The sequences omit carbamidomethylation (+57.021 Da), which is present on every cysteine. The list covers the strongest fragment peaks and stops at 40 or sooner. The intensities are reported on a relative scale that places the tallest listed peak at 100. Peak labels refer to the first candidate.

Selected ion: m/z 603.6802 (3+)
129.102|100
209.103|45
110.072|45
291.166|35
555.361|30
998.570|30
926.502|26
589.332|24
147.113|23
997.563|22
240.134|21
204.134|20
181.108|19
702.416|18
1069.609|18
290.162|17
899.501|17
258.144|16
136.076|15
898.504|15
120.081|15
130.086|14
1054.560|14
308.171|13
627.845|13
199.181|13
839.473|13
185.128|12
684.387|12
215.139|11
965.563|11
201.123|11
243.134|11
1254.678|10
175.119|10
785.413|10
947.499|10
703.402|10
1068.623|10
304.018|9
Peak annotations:
110.072	imm(H)
129.102	y1-H2O
130.086	y1-NH3
147.113	y1
185.128	internal-LA
201.123	internal-LS
204.134	y2
215.139	internal-EL-CO
240.134	b2-H2O
243.134	internal-EL
258.144	b2
291.166	y3
589.332	y6
627.845	y12^2+
684.387	y13^2+
702.416	y7
703.402	b13^2+
839.473	y8
926.502	y9
1054.560	y10
1254.678	y12
Match: KELALSIQSHINALSGK
P(correct): 0.99
Mods: none | Formula: C79H137N23O25 | Theoretical neutral mass: 1808.0156 Da | Mass error: +1.8 ppm | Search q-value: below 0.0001 | Protein: RmuC domain protein (HCBAA847_1154, A0AAI8MMS1)

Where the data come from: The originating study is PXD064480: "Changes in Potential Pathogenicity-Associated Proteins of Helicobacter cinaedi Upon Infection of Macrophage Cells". Sample origin: Helicobacter cinaedi CCUG 18818 = ATCC BAA-847. Proteins were proteolysed with trypsin. Tandem mass spectra were obtained on Q Exactive HF.